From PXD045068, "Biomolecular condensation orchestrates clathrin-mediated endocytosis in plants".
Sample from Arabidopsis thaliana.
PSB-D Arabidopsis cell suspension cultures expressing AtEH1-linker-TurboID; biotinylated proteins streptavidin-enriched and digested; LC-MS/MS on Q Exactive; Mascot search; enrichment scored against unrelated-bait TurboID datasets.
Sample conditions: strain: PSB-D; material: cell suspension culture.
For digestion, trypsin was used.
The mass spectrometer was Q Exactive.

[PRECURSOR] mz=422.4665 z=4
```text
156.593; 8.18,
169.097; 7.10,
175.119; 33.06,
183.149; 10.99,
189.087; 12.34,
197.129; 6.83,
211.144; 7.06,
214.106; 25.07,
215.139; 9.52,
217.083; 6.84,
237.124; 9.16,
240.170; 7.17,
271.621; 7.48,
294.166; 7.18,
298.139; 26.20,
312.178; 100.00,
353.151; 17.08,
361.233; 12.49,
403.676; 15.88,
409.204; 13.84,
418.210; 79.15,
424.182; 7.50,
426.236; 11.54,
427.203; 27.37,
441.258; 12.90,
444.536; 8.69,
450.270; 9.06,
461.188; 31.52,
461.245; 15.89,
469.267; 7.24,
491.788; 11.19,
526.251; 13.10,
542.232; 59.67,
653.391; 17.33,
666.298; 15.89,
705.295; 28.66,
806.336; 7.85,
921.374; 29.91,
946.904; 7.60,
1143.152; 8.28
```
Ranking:
  KVKPAEIDTYDDHR (confidence 99%)
Formula: C73H115N21O25; Calculated mass: 1685.8373 Da; Precursor mass error: -0.2 ppm; Matched intensity: 83%; Cleavages seen: 9 of 13; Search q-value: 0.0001
Assigned peaks:
```text
156.593; 8.18 <y2++>,
169.097; 7.10 <internal PA>,
175.119; 33.06 <y1>,
183.149; 10.99 <n/a>,
189.087; 12.34 <internal DT-CO>,
197.129; 6.83 <n/a>,
211.144; 7.06 <b2-NH3>,
214.106; 25.07 <y3++>,
215.139; 9.52 <n/a>,
217.083; 6.84 <internal DT>,
237.124; 9.16 <n/a>,
240.170; 7.17 <n/a>,
271.621; 7.48 <y4++>,
294.166; 7.18 <y2-H2O>,
298.139; 26.20 <internal PAE>,
312.178; 100.00 <y2>,
353.151; 17.08 <y5++>,
361.233; 12.49 <n/a>,
403.676; 15.88 <y6++>,
409.204; 13.84 <n/a>,
418.210; 79.15 <p-NH3++++>,
424.182; 7.50 <n/a>,
426.236; 11.54 <internal KPAE>,
427.203; 27.37 <y3>,
441.258; 12.90 <b8++>,
444.536; 8.69 <y11+++>,
450.270; 9.06 <n/a>,
461.188; 31.52 <y7++>,
461.245; 15.89 <n/a>,
469.267; 7.24 <n/a>,
491.788; 11.19 <b9++>,
526.251; 13.10 <internal PAEID>,
542.232; 59.67 <y4>,
653.391; 17.33 <b6>,
666.298; 15.89 <y11++>,
705.295; 28.66 <y5>,
806.336; 7.85 <y6>,
921.374; 29.91 <y7>,
946.904; 7.60 <n/a>,
1143.152; 8.28 <n/a>
```